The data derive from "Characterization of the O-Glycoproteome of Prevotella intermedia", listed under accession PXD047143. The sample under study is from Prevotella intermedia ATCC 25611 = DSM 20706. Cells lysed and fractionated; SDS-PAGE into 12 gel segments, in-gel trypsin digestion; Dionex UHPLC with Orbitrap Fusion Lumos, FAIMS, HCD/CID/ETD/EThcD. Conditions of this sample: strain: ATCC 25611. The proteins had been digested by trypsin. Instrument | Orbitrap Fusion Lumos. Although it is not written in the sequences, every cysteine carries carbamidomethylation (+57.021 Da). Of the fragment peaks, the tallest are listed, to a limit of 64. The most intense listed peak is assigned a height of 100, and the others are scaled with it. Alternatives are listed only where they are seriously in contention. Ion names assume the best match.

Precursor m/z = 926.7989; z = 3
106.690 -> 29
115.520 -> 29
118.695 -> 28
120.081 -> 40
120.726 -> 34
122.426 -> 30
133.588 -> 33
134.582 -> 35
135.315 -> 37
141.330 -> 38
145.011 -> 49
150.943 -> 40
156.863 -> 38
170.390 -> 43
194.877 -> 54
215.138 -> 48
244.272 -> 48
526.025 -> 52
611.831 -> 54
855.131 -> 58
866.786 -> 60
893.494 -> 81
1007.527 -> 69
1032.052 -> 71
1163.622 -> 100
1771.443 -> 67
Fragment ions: 893.494 [y7] | 1007.527 [y8] | 1163.622 [y10] | 1032.052 [y19++] | 215.138 [a2]
Shortlist:
* IEDDGSVSPVSDISTLGVNPNYLMKK [60%]
Neutral mass: 2777.375 Da